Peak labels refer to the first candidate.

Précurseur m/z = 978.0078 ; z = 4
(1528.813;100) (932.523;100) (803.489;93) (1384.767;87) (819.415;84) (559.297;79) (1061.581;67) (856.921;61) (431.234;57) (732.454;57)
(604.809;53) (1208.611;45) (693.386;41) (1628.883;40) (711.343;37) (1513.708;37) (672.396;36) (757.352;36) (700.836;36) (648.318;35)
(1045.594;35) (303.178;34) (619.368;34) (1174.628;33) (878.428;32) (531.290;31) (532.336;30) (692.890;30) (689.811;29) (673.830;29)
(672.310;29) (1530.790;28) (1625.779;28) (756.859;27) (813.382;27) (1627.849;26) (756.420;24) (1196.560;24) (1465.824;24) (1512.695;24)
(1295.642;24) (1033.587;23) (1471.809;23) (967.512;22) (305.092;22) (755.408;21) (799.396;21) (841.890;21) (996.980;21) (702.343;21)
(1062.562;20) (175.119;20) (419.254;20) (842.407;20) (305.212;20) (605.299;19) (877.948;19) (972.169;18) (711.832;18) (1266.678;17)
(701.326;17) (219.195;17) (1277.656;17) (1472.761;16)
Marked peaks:
- y1 +R, 175.119
- y2 +Q, 303.178
- y3 +Q, 431.234
- y4 +Q, 559.297
- y6 +M(ox)I, 819.415
- y8 +LI, 1045.594
- y9 +E, 1174.628
- y11 +PL, 1384.767
- y11++, 692.890
- y12 +S, 1471.809
- y13 +G, 1528.813
- b1 +(itraq8)-N, 419.254
- b2 +L, 532.336
- b3 +S, 619.368
- b4 +L, 732.454
- b5 +A, 803.489
- b6 +E, 932.523
- b7 +E, 1061.581
- b8 +M(ox), 1208.611
- b9 +S, 1295.642
- b11 +C(cam)G, 1512.695
- b12 +I, 1625.779
- b9-H2O, 1277.656
- a7, 1033.587
- internal SC(cam)G, 305.092
- intact tag, 305.212
- y11++ isotope, 693.386
- b11 isotope, 1513.708
Match: (itraq8)-NLSLAEEM(ox)SC(cam)GIGAGTVSALVGSPLELIM(ox)IQQQR [very high]
Modified residues: an iTRAQ 8-plex tag on the N-terminus, oxidation on M8, carbamidomethylation on C10 and oxidation on M29
Formula: C158[13C]7H282N45[15N]O56S3
Bonds covered: 21 of 33
Protein: Mitochondrial carrier (PTTT1_LOCUS15778, A0A8J9X3F5)
Position in protein: 63-96
Measured neutral mass: 3908.002 Da

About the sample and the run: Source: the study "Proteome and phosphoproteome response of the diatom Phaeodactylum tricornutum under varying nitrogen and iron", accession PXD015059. Sampled organism(s): Phaeodactylum tricornutum. Proteolysis was carried out with trypsin. Instrument: LTQ Orbitrap Velos.